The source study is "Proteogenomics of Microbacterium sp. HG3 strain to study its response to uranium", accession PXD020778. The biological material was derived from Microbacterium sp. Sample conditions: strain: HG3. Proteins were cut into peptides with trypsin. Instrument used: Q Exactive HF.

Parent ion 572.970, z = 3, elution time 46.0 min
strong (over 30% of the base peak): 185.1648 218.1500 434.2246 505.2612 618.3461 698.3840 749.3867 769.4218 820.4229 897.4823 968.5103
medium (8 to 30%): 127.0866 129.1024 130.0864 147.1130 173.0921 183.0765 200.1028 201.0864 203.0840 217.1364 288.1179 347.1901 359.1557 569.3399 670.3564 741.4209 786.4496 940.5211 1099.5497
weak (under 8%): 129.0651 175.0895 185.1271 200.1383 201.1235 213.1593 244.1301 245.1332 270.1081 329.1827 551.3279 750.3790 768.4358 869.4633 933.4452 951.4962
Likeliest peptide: VLRAEEAQAMIASEAK - 99%
PTMs: none | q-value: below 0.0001 | Neutral mass: 1715.888 Da
Peak identities:
ion	m/z
y1-H2O	129.1024
y1-NH3	130.0864
y1	147.1130
internal AE-CO	173.0921
internal AM-CO	175.0895
internal AE-H2O	183.0765
internal IA	185.1271
a2	185.1648
internal AQ	200.1028
y2-H2O	200.1383
internal AE	201.0864
y2-NH3	201.1235
internal AM	203.0840
b2	213.1593
internal MI-CO	217.1364
y2	218.1500
y5-H2O++	244.1301
internal MI	245.1332
internal ASE-H2O	270.1081
internal ASE	288.1179
y3-H2O	329.1827
y3	347.1901
internal ASEA	359.1557
y4	434.2246
y5	505.2612
b5-H2O	551.3279
b5	569.3399
y6	618.3461
b6	698.3840
a7	741.4209
y7	749.3867
b14++	750.3790
b7	769.4218
y8	820.4229
b8	897.4823
a9	940.5211
b9-NH3	951.4962
b9	968.5103
b10	1099.5497